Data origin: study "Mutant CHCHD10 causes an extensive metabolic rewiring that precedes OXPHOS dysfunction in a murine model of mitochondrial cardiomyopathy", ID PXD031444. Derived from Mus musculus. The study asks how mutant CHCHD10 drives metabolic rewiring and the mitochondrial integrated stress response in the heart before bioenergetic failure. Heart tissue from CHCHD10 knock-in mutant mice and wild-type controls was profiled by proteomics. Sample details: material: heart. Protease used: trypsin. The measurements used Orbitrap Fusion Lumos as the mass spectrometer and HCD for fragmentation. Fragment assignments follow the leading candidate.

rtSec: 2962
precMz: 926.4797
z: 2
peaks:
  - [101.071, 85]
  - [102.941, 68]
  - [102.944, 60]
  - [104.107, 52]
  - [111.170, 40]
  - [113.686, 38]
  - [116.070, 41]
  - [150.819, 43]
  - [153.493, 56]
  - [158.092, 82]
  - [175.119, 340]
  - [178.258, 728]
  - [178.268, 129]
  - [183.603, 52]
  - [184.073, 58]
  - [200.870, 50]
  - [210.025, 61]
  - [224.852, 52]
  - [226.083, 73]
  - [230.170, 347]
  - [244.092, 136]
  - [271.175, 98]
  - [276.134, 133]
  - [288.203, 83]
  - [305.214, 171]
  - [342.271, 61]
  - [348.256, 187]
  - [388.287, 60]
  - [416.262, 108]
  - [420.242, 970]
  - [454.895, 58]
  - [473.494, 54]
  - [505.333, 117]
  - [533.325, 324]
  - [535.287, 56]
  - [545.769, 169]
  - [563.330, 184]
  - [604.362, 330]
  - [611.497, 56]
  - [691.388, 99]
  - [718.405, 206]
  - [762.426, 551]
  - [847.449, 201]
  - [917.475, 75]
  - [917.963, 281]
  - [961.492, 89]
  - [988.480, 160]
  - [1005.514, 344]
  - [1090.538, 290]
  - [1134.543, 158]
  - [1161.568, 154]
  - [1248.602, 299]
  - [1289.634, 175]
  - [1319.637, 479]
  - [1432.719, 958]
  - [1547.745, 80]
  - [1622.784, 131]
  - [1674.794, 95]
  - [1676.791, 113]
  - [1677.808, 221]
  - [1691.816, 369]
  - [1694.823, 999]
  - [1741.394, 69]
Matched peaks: 420.242 b(1); 1432.719 y(12); 762.426 y(6); 1319.637 y(11); 1005.514 y(8); 175.119 y(1); 604.362 b(3); 533.325 b(2); 1248.602 y(10); 1090.538 b(7); 917.963 precursor-NH3^2; 718.405 b(4); 847.449 b(5); 563.330 y(4); 1289.634 b(9); 305.214 tag ion; 988.480 y(8)-NH3; 1161.568 b(8); 244.092 int. NE; 276.134 int. QF; 505.333 a(2); 416.262 y(3); 691.388 y(5); 271.175 y(2)-NH3; 961.492 b(6); 101.071 immonium Q; 288.203 y(2); 158.092 y(1)-NH3; 1547.745 b(11)-NH3; 917.475 precursor-H2O^2; 226.083 int. NE-H2O
Best hit: [TMTpro]-DIANENEAQFQIR, confident, 99%
PTMs: a TMTpro tag on the N-terminus
Chemical formula: C73[13C]7H127N21[15N]2O27
Theoretical neutral mass: 1850.9447 Da
Error: +0.1 ppm
Bonds covered: 12 of 12
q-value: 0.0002
From protein: AP-1 complex subunit beta-1 (Ap1b1, O35643)
Protein positions: 849-861
Precursor neutral mass: 1850.945 Da
Residues the ladder does not order: none